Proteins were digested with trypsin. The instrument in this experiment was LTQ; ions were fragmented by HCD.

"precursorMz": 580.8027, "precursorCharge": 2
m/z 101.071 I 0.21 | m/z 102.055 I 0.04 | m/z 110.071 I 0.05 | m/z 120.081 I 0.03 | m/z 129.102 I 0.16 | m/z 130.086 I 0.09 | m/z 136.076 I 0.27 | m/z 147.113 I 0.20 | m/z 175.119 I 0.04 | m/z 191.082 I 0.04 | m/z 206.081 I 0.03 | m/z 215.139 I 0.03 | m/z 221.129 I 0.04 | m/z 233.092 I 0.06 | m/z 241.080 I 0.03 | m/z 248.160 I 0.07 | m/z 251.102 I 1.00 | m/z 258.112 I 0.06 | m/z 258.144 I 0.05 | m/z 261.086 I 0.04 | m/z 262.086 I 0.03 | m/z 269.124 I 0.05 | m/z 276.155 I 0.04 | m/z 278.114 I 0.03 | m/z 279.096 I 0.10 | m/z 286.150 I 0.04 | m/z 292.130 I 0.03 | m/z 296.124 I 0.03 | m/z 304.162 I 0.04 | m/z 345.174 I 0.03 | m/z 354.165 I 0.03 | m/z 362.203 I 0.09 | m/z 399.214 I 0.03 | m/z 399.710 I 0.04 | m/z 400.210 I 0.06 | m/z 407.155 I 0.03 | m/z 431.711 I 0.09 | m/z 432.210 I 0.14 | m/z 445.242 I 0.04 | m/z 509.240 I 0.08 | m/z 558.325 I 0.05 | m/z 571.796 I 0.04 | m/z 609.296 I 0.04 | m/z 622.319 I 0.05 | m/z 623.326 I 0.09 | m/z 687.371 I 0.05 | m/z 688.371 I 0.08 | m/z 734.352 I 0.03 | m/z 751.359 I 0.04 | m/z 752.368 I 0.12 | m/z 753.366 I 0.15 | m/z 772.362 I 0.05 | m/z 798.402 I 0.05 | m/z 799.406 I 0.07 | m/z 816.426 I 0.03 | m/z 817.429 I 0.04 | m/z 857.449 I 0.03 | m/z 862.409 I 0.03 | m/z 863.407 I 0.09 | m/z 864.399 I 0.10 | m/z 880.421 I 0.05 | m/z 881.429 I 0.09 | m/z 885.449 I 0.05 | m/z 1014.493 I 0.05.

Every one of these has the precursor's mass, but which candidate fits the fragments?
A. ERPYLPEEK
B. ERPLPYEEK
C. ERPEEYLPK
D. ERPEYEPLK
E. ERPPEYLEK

The answer is E, ERPPEYLEK.

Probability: 99%
Identified fragments: 136.076 (immonium Y) | 147.113 (y1) | 129.102 (y1-H2O) | 130.086 (y1-NH3) | 258.144 (y2-H2O) | 1014.493 (b8) | 772.362 (b6) | 269.124 (b2-NH3) | 885.449 (b7) | 609.296 (b5) | 276.155 (y2) | 102.055 (a1) | 286.150 (b2) | 571.796 (precursor-H2O++) | 857.449 (y7-H2O)
Probably mixed in: DYQELM(ox)NTK, 2+, precursor 579.26. Ions: 248.160 (y2) | 279.096 (b2) | 362.203 (y3) | 407.155 (b3) | 509.240 (y4) | 622.319 (y5)